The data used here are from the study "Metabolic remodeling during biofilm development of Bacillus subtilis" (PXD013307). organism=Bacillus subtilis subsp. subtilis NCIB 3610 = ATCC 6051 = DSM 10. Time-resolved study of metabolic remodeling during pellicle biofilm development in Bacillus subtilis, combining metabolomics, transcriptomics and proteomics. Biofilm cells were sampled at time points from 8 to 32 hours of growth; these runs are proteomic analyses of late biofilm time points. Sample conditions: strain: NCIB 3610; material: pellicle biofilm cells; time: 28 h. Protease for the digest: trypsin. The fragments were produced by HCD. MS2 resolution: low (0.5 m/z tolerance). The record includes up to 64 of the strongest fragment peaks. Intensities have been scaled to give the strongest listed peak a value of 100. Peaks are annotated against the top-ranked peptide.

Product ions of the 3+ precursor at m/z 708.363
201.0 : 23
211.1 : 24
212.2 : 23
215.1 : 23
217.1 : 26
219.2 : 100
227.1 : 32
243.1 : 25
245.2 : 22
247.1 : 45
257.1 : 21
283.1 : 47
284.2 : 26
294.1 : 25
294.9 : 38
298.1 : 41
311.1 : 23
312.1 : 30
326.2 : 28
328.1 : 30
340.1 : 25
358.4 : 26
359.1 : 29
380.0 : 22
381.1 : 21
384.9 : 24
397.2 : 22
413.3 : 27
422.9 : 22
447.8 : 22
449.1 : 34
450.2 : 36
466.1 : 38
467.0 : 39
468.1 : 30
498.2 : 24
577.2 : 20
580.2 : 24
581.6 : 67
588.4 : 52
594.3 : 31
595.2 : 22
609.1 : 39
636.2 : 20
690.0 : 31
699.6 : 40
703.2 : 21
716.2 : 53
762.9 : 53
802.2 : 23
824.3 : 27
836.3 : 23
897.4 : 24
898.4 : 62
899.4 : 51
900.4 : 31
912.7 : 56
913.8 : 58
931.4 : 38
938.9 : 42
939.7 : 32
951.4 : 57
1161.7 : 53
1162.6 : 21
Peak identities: y2 +FK (294.1) | y4 +TA (466.1) | y5 +Q (594.3) | y7 +EI (836.3) | y8 +D (951.4) | y10 +PL (1161.7) | y10(2+) (581.6) | y16(2+) (938.9) | b2 +FV (247.1) | y5-NH3 (577.2) | b3-H2O (326.2) | a2 (219.2) | y10 M+1 (1162.6)
Best match: FVPETLM[+15.9949]QPLDEIQTAFK
Reliability: highly likely, 90%
Modifications: oxidation on M7 | Molecular formula: C97H151N21O30S | Calculated mass: 2122.0656 Da | Backbone bonds with an ion: 7 of 17 | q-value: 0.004 | Measured neutral mass: 2122.067 Da | Order taken from the database: F1-V2, P3-Q8, P9-L10, E12-I13, T15-A16, F17-K18